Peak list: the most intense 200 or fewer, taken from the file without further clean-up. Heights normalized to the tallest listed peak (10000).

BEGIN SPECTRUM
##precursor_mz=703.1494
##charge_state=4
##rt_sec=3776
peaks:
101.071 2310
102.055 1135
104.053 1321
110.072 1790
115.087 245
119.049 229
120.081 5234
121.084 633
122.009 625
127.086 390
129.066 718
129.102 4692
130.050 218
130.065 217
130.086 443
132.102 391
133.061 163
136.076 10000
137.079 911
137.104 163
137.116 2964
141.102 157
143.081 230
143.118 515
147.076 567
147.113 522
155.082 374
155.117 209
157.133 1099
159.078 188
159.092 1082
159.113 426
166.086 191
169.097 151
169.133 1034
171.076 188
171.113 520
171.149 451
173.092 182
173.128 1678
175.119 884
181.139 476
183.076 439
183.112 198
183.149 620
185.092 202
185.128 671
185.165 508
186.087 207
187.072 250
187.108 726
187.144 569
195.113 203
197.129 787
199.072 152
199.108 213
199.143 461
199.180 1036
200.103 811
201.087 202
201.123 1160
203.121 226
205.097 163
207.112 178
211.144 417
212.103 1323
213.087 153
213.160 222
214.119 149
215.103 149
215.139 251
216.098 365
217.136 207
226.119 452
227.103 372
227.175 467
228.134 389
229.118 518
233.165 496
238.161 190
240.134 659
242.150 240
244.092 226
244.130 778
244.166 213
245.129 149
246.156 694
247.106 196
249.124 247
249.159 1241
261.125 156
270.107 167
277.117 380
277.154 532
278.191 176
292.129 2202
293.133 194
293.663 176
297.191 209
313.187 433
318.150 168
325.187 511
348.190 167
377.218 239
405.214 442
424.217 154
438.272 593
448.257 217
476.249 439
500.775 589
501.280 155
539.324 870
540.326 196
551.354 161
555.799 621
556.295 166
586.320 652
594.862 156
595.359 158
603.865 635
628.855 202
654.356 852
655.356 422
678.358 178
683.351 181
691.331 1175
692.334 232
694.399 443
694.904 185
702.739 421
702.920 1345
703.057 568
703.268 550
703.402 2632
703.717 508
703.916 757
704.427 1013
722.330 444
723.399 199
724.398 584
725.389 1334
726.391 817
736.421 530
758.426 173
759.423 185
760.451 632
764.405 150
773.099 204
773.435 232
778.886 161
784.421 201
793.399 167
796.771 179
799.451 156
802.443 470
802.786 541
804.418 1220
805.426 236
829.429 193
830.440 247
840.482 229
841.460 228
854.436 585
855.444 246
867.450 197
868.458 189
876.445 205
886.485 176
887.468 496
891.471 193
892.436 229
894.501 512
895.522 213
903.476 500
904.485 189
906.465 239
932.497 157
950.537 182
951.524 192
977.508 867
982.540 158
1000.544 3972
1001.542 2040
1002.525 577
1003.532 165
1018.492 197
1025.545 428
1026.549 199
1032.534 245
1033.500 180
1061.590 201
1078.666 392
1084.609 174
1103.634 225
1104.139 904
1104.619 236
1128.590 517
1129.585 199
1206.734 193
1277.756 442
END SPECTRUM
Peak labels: y1 (175.119) | y2 (246.156) | y6 (691.331) | y7 (804.418) | y8 (903.476) | y9 (1000.544) | y9^2+ (500.775) | y10 (1128.590) | y11^2+ (628.855) | y14^2+ (799.451) | y21^3+ (802.443) | y23^3+ (894.501) | b2 (129.066) | b3 (292.129) | b4 (405.214) | b5 (476.249) | b20^2+ (1103.634) | y9-18 (982.540) | y10-18^2+ (555.799) | b7-18 (683.351) | a2 (101.071) | a4 (377.218) | a5 (448.257) | int(LAQ) (313.187) | int(QPV) (325.187) | int(AYL) (348.190) | int(QPVL) (438.272) | immonium E (102.055) | immonium Y (136.076) | immonium Y isotope (137.079) | b3 isotope (293.133) | y9^2+ isotope (501.280) | y10-18^2+ isotope (556.295) | y6 isotope (692.334) | y7 isotope (805.426) | y8 isotope (904.485) | y9 isotope (1001.542) | y10 isotope (1129.585)
Leading candidate: GAYLAQPLLREVLEKQPVLSQTEAR [highly likely, 90%]
Elemental formula: C125H209N35O38
Precursor error: +6.7 ppm
Intensity explained: 31%
Backbone bonds with an ion: 14 of 24
Protein's organism: Homo sapiens
Precursor neutral mass: 2808.568 Da

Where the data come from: Derived from Homo sapiens. Recorded for this sample: strain: MCF-7; material: cell lysate; method: SILAC, Q Exactive; silac pair: MCF-7 vs MCF-7 control. Which fragmentation method? HCD.